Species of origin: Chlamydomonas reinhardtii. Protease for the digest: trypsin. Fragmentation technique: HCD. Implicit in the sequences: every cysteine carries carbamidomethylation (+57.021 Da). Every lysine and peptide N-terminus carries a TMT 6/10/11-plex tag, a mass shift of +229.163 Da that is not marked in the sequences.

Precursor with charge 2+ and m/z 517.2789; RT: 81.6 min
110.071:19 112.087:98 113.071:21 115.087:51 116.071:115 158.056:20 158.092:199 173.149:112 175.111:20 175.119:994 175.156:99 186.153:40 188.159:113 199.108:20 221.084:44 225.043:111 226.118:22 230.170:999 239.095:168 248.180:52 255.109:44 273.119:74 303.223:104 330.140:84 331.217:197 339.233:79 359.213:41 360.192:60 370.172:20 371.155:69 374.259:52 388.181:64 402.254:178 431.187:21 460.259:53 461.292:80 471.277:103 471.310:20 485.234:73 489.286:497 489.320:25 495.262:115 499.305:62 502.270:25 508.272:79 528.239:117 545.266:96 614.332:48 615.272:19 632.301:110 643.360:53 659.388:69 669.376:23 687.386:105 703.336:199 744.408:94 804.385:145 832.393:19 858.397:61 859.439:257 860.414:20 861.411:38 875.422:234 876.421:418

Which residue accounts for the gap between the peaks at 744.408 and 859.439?
A residue mass of 115.027, that of aspartate (D), matches the observed gap of 115.031.

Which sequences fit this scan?
1. TASPTGDR, probability 0.99

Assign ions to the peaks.
112.087 imm. R-17; 158.092 y1-17; 175.119 y1; 199.108 int. PT; 230.170 whole tag; 273.119 y2-17; 303.223 a1; 330.140 y3-17; 331.217 b1; 371.155 int. PTGD; 374.259 a2; 402.254 b2; 431.187 y4-17; 461.292 a3; 471.277 b3-18; 489.286 b3; 508.272 precursor-18^2; 528.239 y5-17; 545.266 y5; 615.272 y6-17; 632.301 y6; 659.388 a5; 669.376 b5-18; 687.386 b5; 703.336 y7; 744.408 b6; 859.439 b7

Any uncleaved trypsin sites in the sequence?
None.

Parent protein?
Cilia-and flagella-associated protein 96 (CHLRE_03g146127v5, A8J2Y0), residues 41 to 48.

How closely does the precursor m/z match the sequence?
Theoretical m/z = 517.2774, thus error = +2.9 ppm.